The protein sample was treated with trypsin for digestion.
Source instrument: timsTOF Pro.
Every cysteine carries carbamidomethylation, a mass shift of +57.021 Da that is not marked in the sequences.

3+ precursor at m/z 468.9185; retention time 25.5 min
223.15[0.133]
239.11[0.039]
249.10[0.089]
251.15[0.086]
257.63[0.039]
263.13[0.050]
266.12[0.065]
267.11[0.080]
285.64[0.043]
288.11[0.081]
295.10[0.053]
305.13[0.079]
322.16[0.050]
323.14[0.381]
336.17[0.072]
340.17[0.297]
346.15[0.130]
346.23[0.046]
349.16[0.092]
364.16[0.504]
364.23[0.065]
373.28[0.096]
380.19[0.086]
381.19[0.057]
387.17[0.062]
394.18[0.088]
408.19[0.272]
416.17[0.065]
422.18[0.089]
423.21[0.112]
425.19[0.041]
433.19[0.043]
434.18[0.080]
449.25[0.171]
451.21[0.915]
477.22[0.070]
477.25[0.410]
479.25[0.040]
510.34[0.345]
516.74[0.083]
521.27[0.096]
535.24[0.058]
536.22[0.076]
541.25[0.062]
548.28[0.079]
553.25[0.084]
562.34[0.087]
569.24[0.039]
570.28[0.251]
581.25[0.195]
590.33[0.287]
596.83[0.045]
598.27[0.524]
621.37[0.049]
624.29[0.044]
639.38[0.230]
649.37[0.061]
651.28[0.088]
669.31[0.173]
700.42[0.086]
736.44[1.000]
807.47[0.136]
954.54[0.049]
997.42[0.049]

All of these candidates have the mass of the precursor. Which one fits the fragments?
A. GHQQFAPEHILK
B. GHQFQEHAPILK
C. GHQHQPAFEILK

Answer: A
Series b and y, matched ions: 11 for A, 6 for B and 3 for C.

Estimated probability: 99%
Marked peaks: y3+ = 373.28; y4+ = 510.34; y5+ = 639.38; y6+ = 736.44; y7+ = 807.47; y8+ = 954.54; b3+ = 323.14; b4+ = 451.21; b5+ = 598.27; b6+ = 669.31; b9++ = 516.74; y5-H2O+ = 621.37; y10-H2O++ = 596.83; b3-H2O+ = 305.13; b4-H2O+ = 433.19; b4-NH3+ = 434.18; b5-NH3+ = 581.25; a4+ = 423.21; a5+ = 570.28; internal HI-CO = 223.15; internal EH-CO = 239.11; internal EH-H2O = 249.10; internal HI = 251.15; internal HQ = 266.12; internal EH = 267.11; internal PEH-H2O = 346.15; internal PEH = 364.16; internal HIL = 364.23; internal EHI = 380.19; internal HQQ = 394.18; internal PEHI = 477.25; internal HQQF = 541.25; internal PEHIL = 590.33